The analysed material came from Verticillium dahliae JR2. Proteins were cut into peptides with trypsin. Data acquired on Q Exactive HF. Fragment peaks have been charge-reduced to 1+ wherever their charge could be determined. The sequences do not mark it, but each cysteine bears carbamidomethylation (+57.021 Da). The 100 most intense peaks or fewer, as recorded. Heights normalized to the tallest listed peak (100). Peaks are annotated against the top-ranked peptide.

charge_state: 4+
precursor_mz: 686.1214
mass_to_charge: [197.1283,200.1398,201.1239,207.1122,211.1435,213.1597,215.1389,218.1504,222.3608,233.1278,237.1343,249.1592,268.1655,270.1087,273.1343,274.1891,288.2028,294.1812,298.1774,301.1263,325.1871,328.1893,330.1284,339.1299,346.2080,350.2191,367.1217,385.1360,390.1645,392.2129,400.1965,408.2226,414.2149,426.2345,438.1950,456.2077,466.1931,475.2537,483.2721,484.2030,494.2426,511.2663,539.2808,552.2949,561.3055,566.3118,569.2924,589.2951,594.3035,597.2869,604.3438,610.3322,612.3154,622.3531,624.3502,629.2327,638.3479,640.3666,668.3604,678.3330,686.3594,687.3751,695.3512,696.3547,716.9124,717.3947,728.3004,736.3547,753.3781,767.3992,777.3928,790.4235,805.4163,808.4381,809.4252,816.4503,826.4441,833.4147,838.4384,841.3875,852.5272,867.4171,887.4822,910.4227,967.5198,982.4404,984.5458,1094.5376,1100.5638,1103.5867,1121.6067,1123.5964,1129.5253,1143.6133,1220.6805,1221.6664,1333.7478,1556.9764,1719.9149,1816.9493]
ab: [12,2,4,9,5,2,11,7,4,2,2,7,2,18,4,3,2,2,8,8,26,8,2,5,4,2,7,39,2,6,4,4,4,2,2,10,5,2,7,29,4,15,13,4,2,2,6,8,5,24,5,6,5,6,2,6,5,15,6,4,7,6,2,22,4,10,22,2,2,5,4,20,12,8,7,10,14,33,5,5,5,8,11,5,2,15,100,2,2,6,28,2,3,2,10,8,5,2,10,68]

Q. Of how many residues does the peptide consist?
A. It contains 25 residues.

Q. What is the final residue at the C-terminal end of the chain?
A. Residue: lysine (K).

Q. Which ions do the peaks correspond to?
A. 218.1504 y2 +AK, 346.2080 y3 +Q, 475.2537 y4 +E, 589.2951 y5 +N, 717.3947 y6 +K, 816.4503 y7 +V, 887.4822 y8 +A, 984.5458 y9 +P, 1121.6067 y10 +H, 561.3055 y10++, 1220.6805 y11 +V, 1333.7478 y12 +I, 716.9124 y13++ +V, 1719.9149 y16 +GDD, 1816.9493 y17 +P, 809.4252 y22+++, 215.1389 b2 +IT, 640.3666 b6, 826.4441 b7 +W, 200.1398 y2-H2O, 201.1239 y2-NH3, 967.5198 y9-NH3, 1103.5867 y10-H2O, 552.2949 y10-H2O++, 197.1283 b2-H2O, 298.1774 b3-H2O, 622.3531 b6-H2O, 808.4381 b7-H2O, 211.1435 int PI, 213.1597 int VI, 237.1343 int VH, 268.1655 int PAV, 270.1087 int PGD, 325.1871 int PIN, 330.1284 int DDV, 350.2191 int IVH, 385.1360 int PGDD, 400.1965 int NWV, 414.2149 int INW, 426.2345 int TPIN, 484.2030 int PGDDV, 511.2663 int PINW, 597.2869 int PGDDVI, 610.3322 int PINWV

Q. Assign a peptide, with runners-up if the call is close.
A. ITTPINWVPGDDVIVHPAVKNEQAK [0.99]

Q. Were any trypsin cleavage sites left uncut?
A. Yes, 1: after K20.